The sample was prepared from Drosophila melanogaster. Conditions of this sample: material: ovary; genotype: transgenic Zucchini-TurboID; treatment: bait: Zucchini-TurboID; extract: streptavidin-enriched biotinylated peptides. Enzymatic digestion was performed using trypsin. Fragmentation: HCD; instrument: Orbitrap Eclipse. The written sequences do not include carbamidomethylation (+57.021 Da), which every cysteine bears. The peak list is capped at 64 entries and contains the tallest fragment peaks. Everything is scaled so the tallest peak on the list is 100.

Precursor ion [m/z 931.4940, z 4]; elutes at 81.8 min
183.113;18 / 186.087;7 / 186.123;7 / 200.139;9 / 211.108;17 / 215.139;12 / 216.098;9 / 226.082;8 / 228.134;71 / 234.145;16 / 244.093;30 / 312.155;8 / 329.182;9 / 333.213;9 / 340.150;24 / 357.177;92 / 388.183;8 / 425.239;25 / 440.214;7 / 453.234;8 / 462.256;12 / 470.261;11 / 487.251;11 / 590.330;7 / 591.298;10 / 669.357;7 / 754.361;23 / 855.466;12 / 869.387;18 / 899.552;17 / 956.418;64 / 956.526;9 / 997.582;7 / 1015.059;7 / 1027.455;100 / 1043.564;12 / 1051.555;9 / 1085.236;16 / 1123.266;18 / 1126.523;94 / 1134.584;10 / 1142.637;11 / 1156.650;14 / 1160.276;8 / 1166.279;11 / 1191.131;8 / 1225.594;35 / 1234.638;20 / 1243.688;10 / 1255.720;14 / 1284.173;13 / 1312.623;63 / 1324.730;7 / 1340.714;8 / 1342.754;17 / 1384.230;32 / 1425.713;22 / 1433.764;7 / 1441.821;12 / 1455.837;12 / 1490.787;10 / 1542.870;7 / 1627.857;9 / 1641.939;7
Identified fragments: 234.145 (y2); 333.213 (y3); 462.256 (y4); 591.298 (y5); 754.361 (y6); 869.387 (y7); 956.418 (y8); 1027.455 (y9); 1126.523 (y10); 1225.594 (y11); 1312.623 (y12); 1425.713 (y13); 1134.584 (y20++); 1191.131 (y21++); 1234.638 (y22++); 1284.173 (y23++); 1340.714 (y24++); 1384.230 (y25++); 1433.764 (y26++); 1490.787 (y27++); 1051.555 (y29+++); 1085.236 (y30+++); 228.134 (b2); 357.177 (b3); 470.261 (b4); 211.108 (b2-NH3); 340.150 (b3-NH3); 453.234 (b4-NH3); 200.139 (a2); 329.182 (a3); 186.087 (AN internal); 215.139 (LT internal); 216.098 (NE-CO internal); 226.082 (NE-H2O internal); 244.093 (NE internal); 388.183 (TTAN internal)
Peptide matches: {"INELTTANVSLVSIKSKLEQELSVVASDYEEVSK": 0.99}
Modifications: none; Formula: C162H272N40O59; Theoretical neutral mass: 3721.9513 Da; Share of listed intensity explained: 75%; Protein match: Paramyosin, long form (Prm, P35415); Residues: 643-676; Order not shown by the fragments: I1-N2, T6-A7, K15-E21, S33-K34